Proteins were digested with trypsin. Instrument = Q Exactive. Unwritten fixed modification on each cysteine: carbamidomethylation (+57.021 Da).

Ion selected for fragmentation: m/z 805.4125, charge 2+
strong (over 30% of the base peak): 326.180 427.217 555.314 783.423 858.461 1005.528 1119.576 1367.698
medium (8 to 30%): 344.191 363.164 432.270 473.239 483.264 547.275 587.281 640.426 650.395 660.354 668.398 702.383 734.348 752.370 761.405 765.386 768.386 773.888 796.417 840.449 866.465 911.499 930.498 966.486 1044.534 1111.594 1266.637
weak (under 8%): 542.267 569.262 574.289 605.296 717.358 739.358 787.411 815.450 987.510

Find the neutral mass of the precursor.
Using (m/z − 1.00728) × 2, the mass is 1608.810 Da.

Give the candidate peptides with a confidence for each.
EITFNFPTIDKLDG, 0.99

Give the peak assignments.
547.275 [y5+] | 660.354 [y6+] | 761.405 [y7+] | 858.461 [y8+] | 1005.528 [y9+] | 1119.576 [y10+] | 1266.637 [y11+] | 1367.698 [y12+] | 605.296 [b5+] | 752.370 [b6+] | 840.449 [y8-H2O+] | 987.510 [y9-H2O+] | 473.239 [b4-H2O+] | 587.281 [b5-H2O+] | 734.348 [b6-H2O+] | 796.417 [prec-H2O++] | 555.314 [PTIDK internal] | 668.398 [PTIDKL internal]

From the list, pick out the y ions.
y5, y6, y7, y8, y9, y10, y11 and y12.